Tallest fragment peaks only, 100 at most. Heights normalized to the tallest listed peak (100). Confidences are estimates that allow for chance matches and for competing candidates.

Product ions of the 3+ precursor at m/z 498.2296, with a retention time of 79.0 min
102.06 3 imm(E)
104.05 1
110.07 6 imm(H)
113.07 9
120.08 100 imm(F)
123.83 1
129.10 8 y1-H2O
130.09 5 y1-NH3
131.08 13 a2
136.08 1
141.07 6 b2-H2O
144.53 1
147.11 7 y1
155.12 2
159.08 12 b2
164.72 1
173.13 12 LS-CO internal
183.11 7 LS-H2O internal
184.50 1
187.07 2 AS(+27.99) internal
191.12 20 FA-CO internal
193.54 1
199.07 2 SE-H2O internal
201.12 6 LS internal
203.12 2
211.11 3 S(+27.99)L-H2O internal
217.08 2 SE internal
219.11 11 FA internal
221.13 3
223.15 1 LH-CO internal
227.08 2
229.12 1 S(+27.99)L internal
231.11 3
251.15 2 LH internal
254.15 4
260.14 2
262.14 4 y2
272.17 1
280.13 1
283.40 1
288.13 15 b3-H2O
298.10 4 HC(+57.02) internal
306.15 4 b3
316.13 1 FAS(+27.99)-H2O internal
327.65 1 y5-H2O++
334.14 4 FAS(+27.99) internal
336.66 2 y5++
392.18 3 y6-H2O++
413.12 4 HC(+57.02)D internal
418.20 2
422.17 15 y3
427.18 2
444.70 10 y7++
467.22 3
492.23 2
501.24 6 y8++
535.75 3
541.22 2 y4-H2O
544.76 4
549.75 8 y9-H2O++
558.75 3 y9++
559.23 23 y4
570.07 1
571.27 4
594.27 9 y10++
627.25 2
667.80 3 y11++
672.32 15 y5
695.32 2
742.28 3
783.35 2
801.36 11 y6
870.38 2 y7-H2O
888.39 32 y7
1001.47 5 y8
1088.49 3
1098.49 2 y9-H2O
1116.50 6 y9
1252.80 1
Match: GTFAS(+27.99)LSELHC(+57.02)DK (confidence 0.90)
Mods: formylation on S5 and carbamidomethylation on C11
Formula: C63H97N17O23S
Theoretical neutral mass: 1491.6664 Da
Mass error: +0.4 ppm
Cleavages seen: 11 of 12
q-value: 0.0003
Order not shown by the fragments: G1-T2

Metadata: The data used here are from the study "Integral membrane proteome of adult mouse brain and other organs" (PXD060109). Taxon: Mus musculus. Conditions of this sample: genotype: wild type; material: heart; extract: integral membrane fraction (carbonate-extracted); time: adult. Digestion was done with trypsin.